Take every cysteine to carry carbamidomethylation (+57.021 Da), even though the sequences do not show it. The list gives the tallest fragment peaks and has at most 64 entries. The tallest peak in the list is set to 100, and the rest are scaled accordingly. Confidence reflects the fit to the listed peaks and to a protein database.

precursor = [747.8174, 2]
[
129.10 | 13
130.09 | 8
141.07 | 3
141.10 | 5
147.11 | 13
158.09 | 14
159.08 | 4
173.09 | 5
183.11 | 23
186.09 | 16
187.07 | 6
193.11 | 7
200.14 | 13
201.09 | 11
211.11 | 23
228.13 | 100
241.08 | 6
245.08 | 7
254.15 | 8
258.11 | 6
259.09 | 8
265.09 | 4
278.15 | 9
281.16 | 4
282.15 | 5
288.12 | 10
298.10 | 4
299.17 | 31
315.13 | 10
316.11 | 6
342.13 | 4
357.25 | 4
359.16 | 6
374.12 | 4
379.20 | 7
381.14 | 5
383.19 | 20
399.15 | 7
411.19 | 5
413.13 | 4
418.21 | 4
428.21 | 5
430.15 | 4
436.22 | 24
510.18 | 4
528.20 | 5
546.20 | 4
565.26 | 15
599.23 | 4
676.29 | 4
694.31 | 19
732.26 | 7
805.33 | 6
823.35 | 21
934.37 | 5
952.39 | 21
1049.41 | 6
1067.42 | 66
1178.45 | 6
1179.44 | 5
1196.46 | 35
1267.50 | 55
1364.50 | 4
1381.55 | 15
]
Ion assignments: y1 = 147.11; y2 = 278.15; y3 = 379.20; y4 = 436.22; y5 = 565.26; y6 = 694.31; y7 = 823.35; y8 = 952.39; y9 = 1067.42; y10 = 1196.46; y11 = 1267.50; y12 = 1381.55; b2 = 228.13; b3 = 299.17; b4 = 428.21; y1-18 = 129.10; y1-17 = 130.09; y4-18 = 418.21; y6-18 = 676.29; y8-18 = 934.37; y9-18 = 1049.41; y10-18 = 1178.45; y10-17 = 1179.44; b2-17 = 211.11; b3-18 = 281.16; b3-17 = 282.15; b4-17 = 411.19; a2 = 200.14; internal GT-18 = 141.07; internal NA-28 = 158.09; internal GT = 159.08; internal AE-28 = 173.09; internal NA = 186.09; internal EG = 187.07; internal AE = 201.09; internal EE-18 = 241.08; internal ED = 245.08; internal EE = 259.09; internal EGT = 288.12; internal AED-18 = 298.10; internal NAE = 315.13; internal AED = 316.11; internal EDE = 374.12; internal NAED = 430.15
Rank 1: INAEDEEEEGTMK (confidence 99%)
Matched intensity: 83%; Cleavages seen: 12 of 12; Neutral mass: 1493.620 Da; Order taken from the database: none

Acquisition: The sample originates from Homo sapiens. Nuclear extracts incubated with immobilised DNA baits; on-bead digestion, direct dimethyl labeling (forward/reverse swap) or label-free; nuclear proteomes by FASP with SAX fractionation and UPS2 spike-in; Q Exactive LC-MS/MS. Sample details: material: peripheral blood mononuclear cell nuclear extract; treatment: none (nuclear proteome); extract: nuclear extract, FASP digest; method: label-free, SAX fractionation; fraction: SAX pH 3. Tandem mass spectra were obtained by HCD.